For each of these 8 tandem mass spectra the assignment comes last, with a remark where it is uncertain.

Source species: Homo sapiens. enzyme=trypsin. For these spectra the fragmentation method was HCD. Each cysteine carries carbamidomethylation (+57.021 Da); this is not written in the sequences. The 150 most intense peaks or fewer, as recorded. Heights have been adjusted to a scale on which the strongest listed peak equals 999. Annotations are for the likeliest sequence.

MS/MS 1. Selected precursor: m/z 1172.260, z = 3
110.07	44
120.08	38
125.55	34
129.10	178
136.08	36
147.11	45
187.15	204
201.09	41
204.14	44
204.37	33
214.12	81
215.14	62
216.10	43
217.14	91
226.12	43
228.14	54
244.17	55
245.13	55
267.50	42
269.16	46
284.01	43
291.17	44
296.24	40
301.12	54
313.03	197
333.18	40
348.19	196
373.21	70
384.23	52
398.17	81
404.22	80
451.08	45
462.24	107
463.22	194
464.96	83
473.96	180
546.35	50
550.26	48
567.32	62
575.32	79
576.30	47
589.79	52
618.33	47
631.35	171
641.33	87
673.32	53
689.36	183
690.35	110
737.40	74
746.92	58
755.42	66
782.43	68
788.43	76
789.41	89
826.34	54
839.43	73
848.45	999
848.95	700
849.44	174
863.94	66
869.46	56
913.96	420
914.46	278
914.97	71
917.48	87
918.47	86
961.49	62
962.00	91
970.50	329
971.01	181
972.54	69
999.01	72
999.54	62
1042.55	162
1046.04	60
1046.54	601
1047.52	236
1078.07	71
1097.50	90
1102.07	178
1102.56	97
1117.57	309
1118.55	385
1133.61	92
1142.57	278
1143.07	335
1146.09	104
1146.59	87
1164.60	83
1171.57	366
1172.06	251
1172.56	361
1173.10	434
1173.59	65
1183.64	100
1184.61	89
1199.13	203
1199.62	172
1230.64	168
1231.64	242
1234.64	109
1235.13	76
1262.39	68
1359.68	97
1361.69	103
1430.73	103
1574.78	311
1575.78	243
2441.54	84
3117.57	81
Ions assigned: y1 (147.11), y2 (204.14), y3 (291.17), y4 (348.19), y5 (462.24), y6 (575.32), y7 (689.36), y8 (788.43), y9 (917.48), y10 (1046.54), y11 (1117.57), y12 (1230.64), y13 (1359.68), y14 (1430.73), y16 (1574.78), b2 (215.14), b4 (373.21), b11^2+ (567.32), b12^2+ (631.35), b14^2+ (755.42), b16^2+ (848.45), b17^2+ (913.96), b18^2+ (970.50), b19^2+ (999.01), b20^2+ (1042.55), b21^2+ (1078.07), b22^2+ (1142.57), b23^2+ (1199.13), b24^2+ (1234.64), y1-18 (129.10), y22-17^2+ (1118.55), b15-17^2+ (782.43), b16-18^2+ (839.43), b18-18^2+ (961.49), b18-17^2+ (962.00), a2 (187.15), a3 (244.17), internal AE (201.09), internal VN (214.12), internal GSA (216.10), internal ML-28 (217.14), internal NL (228.14), internal ML (245.13), internal GTKP (384.23), imm H (110.07), imm F (120.08), b16^2+ iso1 (848.95), b16^2+ iso2 (849.44), b17^2+ iso1 (914.46), b17^2+ iso2 (914.97), b22^2+ iso1 (1143.07), y12 iso1 (1231.64), y16 iso1 (1575.78)
Best hit: TIGTKPVAHIDQFTADMLGSAELAEEVNLNGSGK as its M+1 isotope (prob. 0.90)
From protein: T-complex protein 1 subunit delta (CCT4, P50991)

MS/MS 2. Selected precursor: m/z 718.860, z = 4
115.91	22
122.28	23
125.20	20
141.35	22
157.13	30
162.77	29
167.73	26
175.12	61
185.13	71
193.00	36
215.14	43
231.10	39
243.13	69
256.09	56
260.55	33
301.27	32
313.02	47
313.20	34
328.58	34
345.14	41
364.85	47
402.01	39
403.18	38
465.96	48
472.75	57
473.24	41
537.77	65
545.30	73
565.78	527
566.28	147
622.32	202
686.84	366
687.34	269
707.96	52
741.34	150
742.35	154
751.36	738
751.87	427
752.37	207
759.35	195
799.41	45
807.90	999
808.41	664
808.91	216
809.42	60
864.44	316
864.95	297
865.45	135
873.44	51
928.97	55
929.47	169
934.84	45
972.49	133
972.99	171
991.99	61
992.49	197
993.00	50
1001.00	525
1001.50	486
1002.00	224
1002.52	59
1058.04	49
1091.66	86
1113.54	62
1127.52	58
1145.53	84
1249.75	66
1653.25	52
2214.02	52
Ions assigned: y1 (175.12), y4 (545.30), y7^2+ (472.75), y9^2+ (565.78), y10^2+ (622.32), y11^2+ (686.84), y12^2+ (751.36), y13^2+ (807.90), y14^2+ (864.44), y15^2+ (928.97), y16^2+ (972.49), y17^2+ (1001.00), b2 (185.13), b7 (759.35), b9 (929.47), b11 (1145.53), y6-17 (799.41), y9-17 (1113.54), y12-18^2+ (742.35), y17-18^2+ (991.99), y17-17^2+ (992.49), b7-18 (741.34), b11-18 (1127.52), a2 (157.13), internal EI-28 (215.14), internal TE (231.10), internal EI (243.13), internal TDQ (345.14), internal ATET (403.18), y9^2+ iso1 (566.28), y11^2+ iso1 (687.34), y12^2+ iso1 (751.87), y12^2+ iso2 (752.37), y13^2+ iso1 (808.41), y13^2+ iso2 (808.91), y13^2+ iso3 (809.42), y16^2+ iso1 (972.99), y17-17^2+ iso1 (993.00), y17^2+ iso1 (1001.50), y17^2+ iso2 (1002.00)
Best hit: IATETDQIGSEIIEELGEQRDQLER (prob. 0.99)
From protein: Vesicle transport through interaction with t-SNAREs homolog 1B (VTI1B, Q9UEU0)

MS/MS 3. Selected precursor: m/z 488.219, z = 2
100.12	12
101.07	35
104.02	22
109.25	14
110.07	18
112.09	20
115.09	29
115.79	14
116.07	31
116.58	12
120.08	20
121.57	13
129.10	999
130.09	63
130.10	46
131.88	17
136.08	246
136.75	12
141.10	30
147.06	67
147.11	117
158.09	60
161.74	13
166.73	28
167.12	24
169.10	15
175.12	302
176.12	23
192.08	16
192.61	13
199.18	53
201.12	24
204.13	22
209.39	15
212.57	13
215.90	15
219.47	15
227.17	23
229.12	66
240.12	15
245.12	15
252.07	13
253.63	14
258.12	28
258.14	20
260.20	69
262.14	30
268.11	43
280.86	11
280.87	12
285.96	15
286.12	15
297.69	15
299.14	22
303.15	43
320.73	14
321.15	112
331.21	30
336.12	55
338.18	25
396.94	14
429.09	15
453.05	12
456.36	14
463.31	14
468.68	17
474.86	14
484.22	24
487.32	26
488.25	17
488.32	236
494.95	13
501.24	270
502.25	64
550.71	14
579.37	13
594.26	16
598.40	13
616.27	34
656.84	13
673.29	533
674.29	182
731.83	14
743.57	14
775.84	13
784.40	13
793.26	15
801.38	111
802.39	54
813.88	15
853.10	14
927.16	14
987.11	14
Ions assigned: y1 (175.12), y2 (338.18), y3 (501.24), y4 (616.27), y5 (673.29), y6 (801.38), b2 (303.15), y1-17 (158.09), y2-17 (321.15), y3-17 (484.22), b2-17 (286.12), a1 (147.06), internal GDY (336.12), imm R-17 (112.09), imm Y (136.08), y1 iso1 (176.12), y3 iso1 (502.25), y5 iso1 (674.29), y6 iso1 (802.39)
Best hit: (carb)-MKGDYYR (prob. 0.99)

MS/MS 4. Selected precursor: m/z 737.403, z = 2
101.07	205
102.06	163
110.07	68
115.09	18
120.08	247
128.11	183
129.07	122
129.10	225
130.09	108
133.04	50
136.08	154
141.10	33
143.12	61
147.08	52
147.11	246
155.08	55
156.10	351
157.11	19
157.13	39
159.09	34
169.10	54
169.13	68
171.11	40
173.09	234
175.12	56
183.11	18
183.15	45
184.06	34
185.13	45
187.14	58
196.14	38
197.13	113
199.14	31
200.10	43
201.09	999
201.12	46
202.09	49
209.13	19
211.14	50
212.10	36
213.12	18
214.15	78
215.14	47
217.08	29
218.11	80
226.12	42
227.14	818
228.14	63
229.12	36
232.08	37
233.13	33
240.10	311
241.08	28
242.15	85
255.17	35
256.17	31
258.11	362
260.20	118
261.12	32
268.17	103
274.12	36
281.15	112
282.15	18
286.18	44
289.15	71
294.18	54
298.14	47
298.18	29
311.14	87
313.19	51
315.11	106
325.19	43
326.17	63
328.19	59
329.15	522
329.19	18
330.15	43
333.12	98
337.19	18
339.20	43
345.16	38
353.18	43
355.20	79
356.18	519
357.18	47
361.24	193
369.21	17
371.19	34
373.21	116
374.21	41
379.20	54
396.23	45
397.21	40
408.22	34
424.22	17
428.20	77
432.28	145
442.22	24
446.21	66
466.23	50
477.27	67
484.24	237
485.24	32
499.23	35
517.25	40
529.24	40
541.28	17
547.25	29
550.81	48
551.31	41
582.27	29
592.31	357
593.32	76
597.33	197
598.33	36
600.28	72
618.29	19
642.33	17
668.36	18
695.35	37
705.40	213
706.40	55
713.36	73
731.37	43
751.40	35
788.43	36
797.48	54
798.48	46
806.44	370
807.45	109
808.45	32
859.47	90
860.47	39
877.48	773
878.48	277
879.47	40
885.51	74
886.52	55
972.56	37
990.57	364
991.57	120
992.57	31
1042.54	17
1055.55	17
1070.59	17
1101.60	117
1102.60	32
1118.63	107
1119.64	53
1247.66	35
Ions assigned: y1 (147.11), y2 (260.20), y3 (361.24), y4 (432.28), y5 (592.31), y6 (705.40), y7 (806.44), y8 (877.48), y9 (990.57), y10 (1118.63), y11 (1247.66), b1 (156.10), b2 (227.14), b3 (356.18), b4 (484.24), b5 (597.33), b6 (668.36), y1-18 (129.10), y1-17 (130.09), y7-18 (788.43), y8-18 (859.47), y9-18 (972.56), y10-17 (1101.60), y10-18^2+ (550.81), b2-18 (209.13), b4-18 (466.23), b7-18 (751.40), a1 (128.11), a2 (199.14), a3 (328.19), internal AT-18 (155.08), internal IA-28 (157.13), internal AT (173.09), internal IA (185.13), internal TL-28 (187.14), internal TL-18 (197.13), internal AE (201.09), internal QI-28 (214.15), internal TL (215.14), internal CA (232.08), internal EQ-18 (240.10), internal QI (242.15), internal EQ (258.11), internal IAT-18 (268.17), internal LC (274.12), internal IAT (286.18), internal AEQ-18 (311.14), internal QIA (313.19), internal CAT-18 (315.11), internal AEQ (329.15), internal CAT (333.12), internal LCA (345.16), internal EQI-18 (353.18), internal EQI (371.19), internal ATLC (446.21), imm Q (101.07), imm E (102.06), imm C(cam) (133.04), b1 iso1 (157.11), internal AE iso1 (202.09), b2 iso1 (228.14), internal AEQ iso1 (330.15), b3 iso1 (357.18), b4 iso1 (485.24), y10-18^2+ iso1 (551.31), y5 iso1 (593.32), b5 iso1 (598.33), y6 iso1 (706.40), y7 iso1 (807.45), y7 iso2 (808.45), y8 iso1 (878.48), y9 iso1 (991.57), y9 iso2 (992.57), y10-17 iso1 (1102.60), y10 iso1 (1119.64)
Best hit: (ac)-LAEQIATLCATLK (prob. 0.99)
From protein: Syntaxin-binding protein 1 (STXBP1, P61764)

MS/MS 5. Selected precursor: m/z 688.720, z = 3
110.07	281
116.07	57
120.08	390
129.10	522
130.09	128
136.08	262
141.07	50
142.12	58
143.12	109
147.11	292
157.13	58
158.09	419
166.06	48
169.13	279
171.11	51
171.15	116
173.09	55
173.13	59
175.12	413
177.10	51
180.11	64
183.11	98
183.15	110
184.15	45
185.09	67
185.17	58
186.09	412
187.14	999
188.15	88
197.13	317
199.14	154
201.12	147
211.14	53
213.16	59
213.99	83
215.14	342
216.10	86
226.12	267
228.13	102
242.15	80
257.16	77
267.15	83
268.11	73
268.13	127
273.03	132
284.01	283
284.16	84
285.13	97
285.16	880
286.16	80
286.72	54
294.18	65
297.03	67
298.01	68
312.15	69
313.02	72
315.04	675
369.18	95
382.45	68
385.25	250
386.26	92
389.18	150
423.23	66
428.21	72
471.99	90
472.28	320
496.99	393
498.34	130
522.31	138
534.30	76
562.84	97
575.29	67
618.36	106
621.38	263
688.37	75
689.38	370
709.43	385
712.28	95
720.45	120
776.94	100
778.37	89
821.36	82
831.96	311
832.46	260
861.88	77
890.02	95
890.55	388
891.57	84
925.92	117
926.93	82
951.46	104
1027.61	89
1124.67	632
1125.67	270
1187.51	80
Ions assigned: y1 (175.12), y3 (385.25), y4 (522.31), y5 (621.38), y6 (720.45), y8 (890.55), y9 (1027.61), y10 (1124.67), y10^2+ (562.84), y16^2+ (890.02), b2 (186.09), b3 (285.16), y11-17^2+ (618.36), y15-17^2+ (831.96), b3-18 (267.15), b3-17 (268.13), a2 (158.09), a3 (257.16), internal QGLE (428.21), imm H (110.07), b3 iso1 (286.16), y3 iso1 (386.26), y15-17^2+ iso1 (832.46), y10 iso1 (1125.67)
Best hit: NAVVQGLEQPHGLVVHPLR as its M+1 isotope (prob. 0.55); NAVVQGLEQ(deam)PHGLVVHPLR (prob. 0.30); NAVVQ(deam)GLEQPHGLVVHPLR (prob. 0.05)
From protein: Prolow-density lipoprotein receptor-related protein 1 (LRP1, Q07954)

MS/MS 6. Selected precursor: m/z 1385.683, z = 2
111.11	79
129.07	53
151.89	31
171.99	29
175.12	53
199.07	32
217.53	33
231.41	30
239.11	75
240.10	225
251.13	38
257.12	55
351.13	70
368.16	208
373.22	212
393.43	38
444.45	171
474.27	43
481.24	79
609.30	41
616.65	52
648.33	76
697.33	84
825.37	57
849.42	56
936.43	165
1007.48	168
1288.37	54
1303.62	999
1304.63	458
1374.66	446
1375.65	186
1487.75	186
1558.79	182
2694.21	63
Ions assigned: y1 (175.12), y3 (373.22), y4 (474.27), y6 (648.33), y8 (849.42), y9 (936.43), y10 (1007.48), y13 (1303.62), y14 (1374.66), y15 (1487.75), y16 (1558.79), b6-18 (697.33), b7-18 (825.37), internal QQ (257.12), y13 iso1 (1304.63)
Best hit: ISEEQQQLQQALAPAQASSNSSTPTR (prob. 0.90)
From protein: Golgin subfamily A member 4 (GOLGA4, Q13439)

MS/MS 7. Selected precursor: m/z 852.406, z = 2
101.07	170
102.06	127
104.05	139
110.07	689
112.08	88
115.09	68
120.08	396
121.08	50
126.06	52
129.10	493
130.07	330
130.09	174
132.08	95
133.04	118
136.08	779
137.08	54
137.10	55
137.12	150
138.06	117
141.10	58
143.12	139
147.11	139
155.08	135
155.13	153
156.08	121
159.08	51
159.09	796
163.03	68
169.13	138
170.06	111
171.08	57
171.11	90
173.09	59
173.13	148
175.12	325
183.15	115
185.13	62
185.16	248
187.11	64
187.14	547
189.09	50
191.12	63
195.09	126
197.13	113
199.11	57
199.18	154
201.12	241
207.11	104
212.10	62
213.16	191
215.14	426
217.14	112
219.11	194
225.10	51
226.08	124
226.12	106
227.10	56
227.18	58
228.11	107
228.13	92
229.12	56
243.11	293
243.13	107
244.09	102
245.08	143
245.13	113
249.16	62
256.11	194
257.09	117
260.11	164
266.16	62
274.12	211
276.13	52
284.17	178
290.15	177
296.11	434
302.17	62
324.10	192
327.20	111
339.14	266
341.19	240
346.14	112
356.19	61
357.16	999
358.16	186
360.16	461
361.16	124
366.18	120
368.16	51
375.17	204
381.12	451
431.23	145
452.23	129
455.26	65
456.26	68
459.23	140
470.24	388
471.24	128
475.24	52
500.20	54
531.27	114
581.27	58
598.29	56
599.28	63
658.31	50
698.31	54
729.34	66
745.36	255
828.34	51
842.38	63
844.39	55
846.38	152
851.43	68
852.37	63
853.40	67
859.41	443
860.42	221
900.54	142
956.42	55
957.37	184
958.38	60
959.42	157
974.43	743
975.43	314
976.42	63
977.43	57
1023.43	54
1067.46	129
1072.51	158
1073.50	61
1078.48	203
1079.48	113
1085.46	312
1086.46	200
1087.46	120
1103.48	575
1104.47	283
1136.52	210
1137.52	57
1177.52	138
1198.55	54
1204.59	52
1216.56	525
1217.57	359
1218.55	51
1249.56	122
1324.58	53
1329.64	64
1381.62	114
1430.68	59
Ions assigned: y1 (147.11), y3 (341.19), y4 (470.24), y5 (598.29), y6 (745.36), y7 (859.41), y8 (974.43), y9 (1103.48), y10 (1216.56), y11 (1329.64), y12 (1430.68), b2 (274.12), b3 (375.17), y1-18 (129.10), y1-17 (130.09), y2-18 (266.16), y4-18 (452.23), y5-17 (581.27), y7-17 (842.38), y8-18 (956.42), y9-18 (1085.46), y10-18 (1198.55), b2-18 (256.11), b3-18 (357.16), internal STI (302.17), internal IEN(deam) (358.16), imm Q (101.07), imm E (102.06), imm H (110.07), imm F (120.08), imm W (159.09), imm F iso1 (121.08), y7 iso1 (860.42), y8 iso1 (975.43), y9-18 iso1 (1086.46), y9 iso1 (1104.47), y10 iso1 (1217.57)
Best hit: WSTIIEN(deam)NFQEGHK (prob. 0.98)
From protein: Interferon-induced GTP-binding protein Mx1 (MX1, P20591)

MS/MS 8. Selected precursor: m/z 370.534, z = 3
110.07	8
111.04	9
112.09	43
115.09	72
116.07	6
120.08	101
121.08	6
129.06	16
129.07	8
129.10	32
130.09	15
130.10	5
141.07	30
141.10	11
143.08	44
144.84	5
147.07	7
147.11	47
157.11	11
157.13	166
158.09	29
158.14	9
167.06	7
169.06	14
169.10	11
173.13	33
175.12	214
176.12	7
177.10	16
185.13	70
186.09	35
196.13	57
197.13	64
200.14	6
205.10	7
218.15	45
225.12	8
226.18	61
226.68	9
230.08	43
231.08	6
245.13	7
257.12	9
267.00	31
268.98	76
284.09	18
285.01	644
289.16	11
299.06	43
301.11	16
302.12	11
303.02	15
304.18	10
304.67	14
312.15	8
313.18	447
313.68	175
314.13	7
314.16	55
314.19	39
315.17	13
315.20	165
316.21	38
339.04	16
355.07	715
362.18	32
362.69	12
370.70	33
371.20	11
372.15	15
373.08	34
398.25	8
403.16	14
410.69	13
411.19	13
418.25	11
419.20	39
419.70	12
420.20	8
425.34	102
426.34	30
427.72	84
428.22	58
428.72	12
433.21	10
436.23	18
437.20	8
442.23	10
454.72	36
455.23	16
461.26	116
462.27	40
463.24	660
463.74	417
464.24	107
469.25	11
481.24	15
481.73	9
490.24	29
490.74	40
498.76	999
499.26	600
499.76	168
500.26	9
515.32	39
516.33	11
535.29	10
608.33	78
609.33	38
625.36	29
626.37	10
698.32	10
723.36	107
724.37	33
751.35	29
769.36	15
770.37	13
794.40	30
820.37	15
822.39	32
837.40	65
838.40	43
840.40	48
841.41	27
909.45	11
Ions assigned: y1 (175.12), y4 (625.36), y4^2+ (313.18), y6^2+ (427.72), y7^2+ (463.24), y8^2+ (498.76), b2 (185.13), y1-18 (157.11), y1-17 (158.09), y2-17 (314.19), y3-17 (461.26), y4-17 (608.33), y4-17^2+ (304.67), y5-17 (723.36), y5-17^2+ (362.18), y6-17 (837.40), y6-17^2+ (419.20), y7-17^2+ (454.72), y8-17^2+ (490.24), a2 (157.13), internal AA-28 (115.09), internal AA (143.08), internal AN (186.09), internal ND (230.08), internal AAN (257.12), internal AND (301.11), internal FR (304.18), internal AAND (372.15), imm R-17 (112.09), imm F (120.08), imm F iso1 (121.08), a2 iso1 (158.14), y1 iso1 (176.12), internal ND iso1 (231.08), y4^2+ iso1 (313.68), y5-17^2+ iso1 (362.69), y6-17^2+ iso1 (419.70), y6^2+ iso1 (428.22), y6^2+ iso2 (428.72), y7-17^2+ iso1 (455.23), y3-17 iso1 (462.27), y7^2+ iso1 (463.74), y7^2+ iso2 (464.24), y8^2+ iso1 (499.26), y8^2+ iso2 (499.76), y8^2+ iso3 (500.26), y4-17 iso1 (609.33), y4 iso1 (626.37), y6-17 iso1 (838.40)
Best hit: LAANDFFRR (prob. 0.99)
From protein: Mitochondrial glutamate carrier 2 (SLC25A18, Q9H1K4)